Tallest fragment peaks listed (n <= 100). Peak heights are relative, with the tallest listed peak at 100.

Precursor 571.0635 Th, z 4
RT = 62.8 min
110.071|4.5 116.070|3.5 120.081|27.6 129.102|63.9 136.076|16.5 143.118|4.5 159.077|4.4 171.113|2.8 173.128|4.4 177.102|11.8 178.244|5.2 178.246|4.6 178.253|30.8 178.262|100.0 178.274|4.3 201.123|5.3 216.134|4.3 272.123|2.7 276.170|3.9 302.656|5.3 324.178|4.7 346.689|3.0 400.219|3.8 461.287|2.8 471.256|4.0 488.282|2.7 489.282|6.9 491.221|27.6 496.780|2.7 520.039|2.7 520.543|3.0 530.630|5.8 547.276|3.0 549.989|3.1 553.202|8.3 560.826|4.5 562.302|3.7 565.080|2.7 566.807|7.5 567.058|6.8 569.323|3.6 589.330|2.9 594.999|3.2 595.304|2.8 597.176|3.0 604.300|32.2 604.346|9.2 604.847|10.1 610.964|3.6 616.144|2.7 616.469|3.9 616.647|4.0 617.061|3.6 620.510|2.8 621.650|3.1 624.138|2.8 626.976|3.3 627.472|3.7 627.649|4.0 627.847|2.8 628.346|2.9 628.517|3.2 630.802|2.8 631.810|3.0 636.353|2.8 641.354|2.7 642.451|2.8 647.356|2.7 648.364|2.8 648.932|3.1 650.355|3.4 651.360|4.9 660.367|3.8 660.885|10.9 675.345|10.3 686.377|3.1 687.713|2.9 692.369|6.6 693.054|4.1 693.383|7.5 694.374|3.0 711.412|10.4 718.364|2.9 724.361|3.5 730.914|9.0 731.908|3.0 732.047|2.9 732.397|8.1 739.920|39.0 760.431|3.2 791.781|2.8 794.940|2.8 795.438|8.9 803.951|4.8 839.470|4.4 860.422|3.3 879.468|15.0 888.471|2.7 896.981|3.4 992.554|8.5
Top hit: GFKGVDAQGTLSKIFKLGGRDS (99%)
Error: +1.0 ppm
Explained intensity: 42%
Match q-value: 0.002
Protein match: Myelin basic protein (MBP, P02686)
Position in protein: 274-295
Order not fixed by the main ion series: G1-F2, G4-V5, G18-S22
Fragment annotation: 491.221: y5+; 732.397: y7+; 879.468: y8+; 992.554: y9+; 496.780: y9++; 560.826: y10++; 604.346: y11++; 660.885: y12++; 711.412: y13++; 739.920: y14++; 803.951: y15++; 896.981: y17++; 650.355: y19+++; 693.054: y20+++; 520.039: y20++++; 489.282: b5+; 604.300: b6+; 302.656: b6++; 675.345: b7+; 860.422: b9+; 839.470: b16++; 730.914: y14-H2O++; 794.940: y15-H2O++; 795.438: y15-NH3++; 888.471: y17-NH3++; 693.383: b14-NH3++; 177.102: a2+; 461.287: a5+; 566.807: precursor-NH3++++; 272.123: internal GVD; 400.219: internal KGVD; 120.081: Imm-F; 567.058: precursor-NH3++++ isotope; 604.847: y11++ isotope

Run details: The sample was obtained from Homo sapiens. Recorded for this sample: material: brain tumor tissue; clinical group: medulloblastoma; extract: HLA class II immunoprecipitation (Tü39 and L243). Keep in mind that nobody digested this sample with a protease before measuring it. Peptides were fragmented with HCD and the spectra were recorded on Orbitrap Fusion Lumos.